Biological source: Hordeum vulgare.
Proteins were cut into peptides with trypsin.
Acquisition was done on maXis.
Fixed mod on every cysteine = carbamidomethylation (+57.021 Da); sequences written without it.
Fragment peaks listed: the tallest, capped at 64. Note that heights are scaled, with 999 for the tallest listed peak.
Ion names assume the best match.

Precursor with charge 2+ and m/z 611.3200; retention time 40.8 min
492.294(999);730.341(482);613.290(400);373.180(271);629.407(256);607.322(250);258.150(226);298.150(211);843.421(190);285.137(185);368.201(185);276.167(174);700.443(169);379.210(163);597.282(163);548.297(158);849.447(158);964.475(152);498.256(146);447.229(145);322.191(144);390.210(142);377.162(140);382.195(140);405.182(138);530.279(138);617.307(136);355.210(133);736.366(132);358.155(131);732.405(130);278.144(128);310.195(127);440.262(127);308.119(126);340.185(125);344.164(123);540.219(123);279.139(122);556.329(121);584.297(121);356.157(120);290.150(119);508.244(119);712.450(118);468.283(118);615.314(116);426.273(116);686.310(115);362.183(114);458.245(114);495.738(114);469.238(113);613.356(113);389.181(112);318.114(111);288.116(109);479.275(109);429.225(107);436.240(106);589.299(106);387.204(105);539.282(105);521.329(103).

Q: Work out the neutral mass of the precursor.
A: 1220.625 Da, found by subtracting 1.00728 from the m/z and multiplying the difference by 2.

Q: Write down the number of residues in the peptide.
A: It contains 10 residues.

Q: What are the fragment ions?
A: 379.210 y3; 492.294 y4; 607.322 y5; 736.366 y6; 849.447 y7; 964.475 y8; 373.180 b3; 615.314 b5; 730.341 b6; 843.421 b7; 362.183 y3-NH3; 356.157 b3-NH3; 469.238 b4-NH3

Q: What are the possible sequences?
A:
- TRDLEDLFGR 0.99

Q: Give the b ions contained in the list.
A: b3, b5, b6 and b7.

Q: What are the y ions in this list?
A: y3, y4, y5, y6, y7 and y8.

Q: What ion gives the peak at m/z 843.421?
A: m/z 843.421, ion b7, the first 7 residues (TRDLEDL), charge 1+.

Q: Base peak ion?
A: The peak at m/z 492.294 is y4: the last 4 residues (LFGR), charge 1+.